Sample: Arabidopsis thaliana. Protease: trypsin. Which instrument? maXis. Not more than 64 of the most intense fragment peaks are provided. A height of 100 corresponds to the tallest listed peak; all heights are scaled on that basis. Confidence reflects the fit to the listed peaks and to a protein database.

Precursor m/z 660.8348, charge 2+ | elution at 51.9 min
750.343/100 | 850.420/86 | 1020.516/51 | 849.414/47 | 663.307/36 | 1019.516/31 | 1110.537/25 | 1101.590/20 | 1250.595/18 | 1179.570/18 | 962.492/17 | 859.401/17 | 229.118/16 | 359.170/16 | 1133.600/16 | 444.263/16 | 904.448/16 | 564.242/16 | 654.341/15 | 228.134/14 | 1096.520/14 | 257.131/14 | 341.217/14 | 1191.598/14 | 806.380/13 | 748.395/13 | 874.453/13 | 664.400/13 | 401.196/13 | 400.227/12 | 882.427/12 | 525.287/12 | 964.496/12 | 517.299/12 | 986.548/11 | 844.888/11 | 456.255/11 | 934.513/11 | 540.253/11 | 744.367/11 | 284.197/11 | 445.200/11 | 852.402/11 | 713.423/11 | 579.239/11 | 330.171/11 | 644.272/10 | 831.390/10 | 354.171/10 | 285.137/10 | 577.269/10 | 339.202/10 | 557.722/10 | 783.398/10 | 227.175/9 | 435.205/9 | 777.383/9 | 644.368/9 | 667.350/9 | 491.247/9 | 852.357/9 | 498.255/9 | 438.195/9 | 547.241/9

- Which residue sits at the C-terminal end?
  R (arginine).

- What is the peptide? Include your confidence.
  GMLGLVSVEEMR
Confidence in the match: very strong

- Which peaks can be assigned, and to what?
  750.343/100 y6 | 850.420/86 ? | 1020.516/51 ? | 849.414/47 y7 | 663.307/36 y5 | 1019.516/31 y9 | 1110.537/25 ? | 1101.590/20 ? | 1250.595/18 ? | 1179.570/18 ? | 962.492/17 y8 | 859.401/17 ? | 229.118/16 ? | 359.170/16 b4 | 1133.600/16 ? | 444.263/16 ? | 904.448/16 ? | 564.242/16 y4 | 654.341/15 ? | 228.134/14 ? | 1096.520/14 ? | 257.131/14 ? | 341.217/14 ? | 1191.598/14 ? | 806.380/13 ? | 748.395/13 ? | 874.453/13 ? | 664.400/13 ? | 401.196/13 ? | 400.227/12 ? | 882.427/12 ? | 525.287/12 ? | 964.496/12 ? | 517.299/12 ? | 986.548/11 ? | 844.888/11 ? | 456.255/11 ? | 934.513/11 ? | 540.253/11 ? | 744.367/11 ? | 284.197/11 int. LGL | 445.200/11 ? | 852.402/11 ? | 713.423/11 ? | 579.239/11 ? | 330.171/11 ? | 644.272/10 ? | 831.390/10 y7-H2O | 354.171/10 ? | 285.137/10 ? | 577.269/10 ? | 339.202/10 ? | 557.722/10 ? | 783.398/10 ? | 227.175/9 ? | 435.205/9 y3 | 777.383/9 ? | 644.368/9 ? | 667.350/9 ? | 491.247/9 ? | 852.357/9 ? | 498.255/9 ? | 438.195/9 ? | 547.241/9 ?

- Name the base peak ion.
  The signal at m/z 750.343 corresponds to y6, namely the last 6 residues (SVEEMR), charge 1+.

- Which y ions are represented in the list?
  y3, y4, y5, y6, y7, y8 and y9.